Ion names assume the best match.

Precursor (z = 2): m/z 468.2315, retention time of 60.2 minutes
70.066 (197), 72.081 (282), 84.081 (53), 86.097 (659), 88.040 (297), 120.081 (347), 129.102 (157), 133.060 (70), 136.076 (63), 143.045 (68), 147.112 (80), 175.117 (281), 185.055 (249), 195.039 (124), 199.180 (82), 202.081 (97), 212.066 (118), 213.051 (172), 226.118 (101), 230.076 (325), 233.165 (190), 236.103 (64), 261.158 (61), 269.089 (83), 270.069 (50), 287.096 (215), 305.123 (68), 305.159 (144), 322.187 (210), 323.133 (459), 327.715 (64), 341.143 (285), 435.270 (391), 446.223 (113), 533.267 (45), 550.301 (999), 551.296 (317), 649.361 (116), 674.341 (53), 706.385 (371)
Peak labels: y1 175.117 | y2 322.187 | y3 435.270 | y4 550.301 | y5 649.361 | y6 706.385 | b2 230.076 | b3 287.096 | y2-NH3 305.159 | y4-NH3 533.267 | b2-H2O 212.066 | b2-NH3 213.051 | b3-H2O 269.089 | b3-NH3 270.069 | a1 88.040 | a2 202.081 | int. IF-CO 233.165 | int. IF 261.158 | imm(V) 72.081 | imm(L/I) 86.097 | imm(F) 120.081
What it could be:
1. DNGVDIFR [99%]
Modified residues: none | Elemental formula: C40H62N12O14 | Theoretical neutral mass: 934.4508 Da | Error: -2.6 ppm | Explained intensity: 67% | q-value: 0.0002 | Measured neutral mass: 934.448 Da

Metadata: Material from Saccharomyces cerevisiae was analysed. Conditions of this sample: strain: S288c (ATCC 204508); material: tryptic digest of whole cells with spiked-in protein digests; spike-in mixture: sample 1. The digesting enzyme was trypsin. Run on Q Exactive, fragmented with HCD.